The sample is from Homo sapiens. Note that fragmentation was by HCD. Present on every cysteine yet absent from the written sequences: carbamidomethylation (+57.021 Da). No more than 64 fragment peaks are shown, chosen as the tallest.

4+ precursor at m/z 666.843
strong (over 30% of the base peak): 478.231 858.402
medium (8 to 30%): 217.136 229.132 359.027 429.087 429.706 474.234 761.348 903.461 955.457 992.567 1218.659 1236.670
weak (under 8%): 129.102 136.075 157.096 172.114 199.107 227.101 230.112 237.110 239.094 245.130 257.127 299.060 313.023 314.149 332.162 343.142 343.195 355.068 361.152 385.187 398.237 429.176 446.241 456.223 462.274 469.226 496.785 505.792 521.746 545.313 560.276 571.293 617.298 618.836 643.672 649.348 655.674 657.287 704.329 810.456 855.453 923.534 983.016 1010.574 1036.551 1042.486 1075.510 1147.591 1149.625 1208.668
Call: MLSAAPEPPPRPPPALSPPGSGPGSGSR - 90%
Calculated mass: 2663.3490 Da | Intensity explained: 59% | Protein: Tetratricopeptide repeat protein 9B (TTC9B, Q8N6N2) | Residues: 11-38 | Precursor neutral mass: 2663.343 Da | Order taken from the database: M1-L2, P8-R11, P12-L16, P23-R28
Matched peaks:
478.231  y(11)++
858.402  y(10)+
429.706  y(10)++
217.136  a(2)+
955.457  y(11)+
474.234  b(5)+
761.348  y(9)+
227.101  internal-PE
983.016  y(21)++
245.130  b(2)+
456.223  b(5)-H2O+
230.112  internal-SAA
655.674  y(21)+++
560.276  y(6)+
314.149  b(3)-H2O+
385.187  b(4)-H2O+
446.241  a(5)+
1042.486  y(12)+
704.329  y(8)+
855.453  b(17)++
521.746  y(12)++
343.195  internal-LSAA
469.226  y(11)-H2O++
617.298  y(7)+
1147.591  b(11)+
571.293  b(6)+
332.162  b(3)+
199.107  internal-PE-CO